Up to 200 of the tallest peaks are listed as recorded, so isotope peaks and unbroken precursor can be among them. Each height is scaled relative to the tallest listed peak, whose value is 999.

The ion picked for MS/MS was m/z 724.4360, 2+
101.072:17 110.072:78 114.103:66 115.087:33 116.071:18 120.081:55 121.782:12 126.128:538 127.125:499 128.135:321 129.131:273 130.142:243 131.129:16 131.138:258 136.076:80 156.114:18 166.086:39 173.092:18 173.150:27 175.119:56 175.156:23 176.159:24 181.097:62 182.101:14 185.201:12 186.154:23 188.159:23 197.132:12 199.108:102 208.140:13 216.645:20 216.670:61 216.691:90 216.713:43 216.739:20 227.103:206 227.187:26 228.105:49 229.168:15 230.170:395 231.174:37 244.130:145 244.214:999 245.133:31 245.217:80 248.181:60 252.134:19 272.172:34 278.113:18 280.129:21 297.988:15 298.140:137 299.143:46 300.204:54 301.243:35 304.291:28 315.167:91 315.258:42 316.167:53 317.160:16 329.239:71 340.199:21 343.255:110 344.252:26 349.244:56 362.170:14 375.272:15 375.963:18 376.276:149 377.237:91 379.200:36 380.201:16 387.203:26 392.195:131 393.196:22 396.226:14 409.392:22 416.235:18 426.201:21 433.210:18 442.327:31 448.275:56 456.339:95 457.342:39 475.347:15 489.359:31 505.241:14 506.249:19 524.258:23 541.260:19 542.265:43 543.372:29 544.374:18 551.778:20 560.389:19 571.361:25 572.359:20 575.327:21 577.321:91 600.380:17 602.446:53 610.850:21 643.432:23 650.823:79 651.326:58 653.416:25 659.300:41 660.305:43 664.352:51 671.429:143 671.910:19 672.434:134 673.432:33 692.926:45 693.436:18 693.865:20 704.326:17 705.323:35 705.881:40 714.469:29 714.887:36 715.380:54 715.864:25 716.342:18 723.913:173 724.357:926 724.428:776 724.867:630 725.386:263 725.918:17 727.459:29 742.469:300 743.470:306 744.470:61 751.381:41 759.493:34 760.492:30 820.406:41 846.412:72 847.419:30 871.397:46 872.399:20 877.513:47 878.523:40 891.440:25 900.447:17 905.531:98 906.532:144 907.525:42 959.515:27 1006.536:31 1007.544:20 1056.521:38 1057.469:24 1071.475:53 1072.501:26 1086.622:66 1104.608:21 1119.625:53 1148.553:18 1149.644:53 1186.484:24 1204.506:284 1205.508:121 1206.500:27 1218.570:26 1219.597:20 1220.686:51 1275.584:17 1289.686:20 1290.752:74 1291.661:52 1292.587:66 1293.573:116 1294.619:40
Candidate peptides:
- (tmt)-VLEC(cam)DIIK(tmt) 90%
Chemical formula: C59[13C]8H116N12[15N]2O18S; Matched intensity: 29%; Residues the ladder does not order: C4-D5
Interpreted peaks: 724.428 p++; 126.128 reporter ion; 127.125 reporter ion; 230.170 intact tag; 128.135 reporter ion; 129.131 reporter ion; 131.138 reporter ion; 130.142 reporter ion; 376.276 y1; 846.412 b5; 329.239 b1; 1119.625 y7; 602.446 y3; 877.513 y5; 878.523 y5 iso1; 231.174 intact tag iso1; 301.243 a1; 442.327 b2; 489.359 y2; 1006.536 y6; 847.419 b5 iso1; 543.372 a3; 959.515 b6; 571.361 b3; 1007.544 y6 iso1; 572.359 b3 iso1; 544.374 a3 iso1

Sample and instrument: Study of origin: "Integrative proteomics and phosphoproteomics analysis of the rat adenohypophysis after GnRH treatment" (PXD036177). The sample material stems from Rattus norvegicus. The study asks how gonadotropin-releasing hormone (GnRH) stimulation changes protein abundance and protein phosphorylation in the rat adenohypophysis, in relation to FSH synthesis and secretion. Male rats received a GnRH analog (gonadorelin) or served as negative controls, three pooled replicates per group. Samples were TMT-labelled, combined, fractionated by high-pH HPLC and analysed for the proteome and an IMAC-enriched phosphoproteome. Recorded for this sample: material: adenohypophysis; multiplexed conditions: negative control and GnRH (gonadorelin) treated. Digestion enzyme: trypsin. For these measurements the instrument was Q Exactive HF and fragmentation was done by HCD.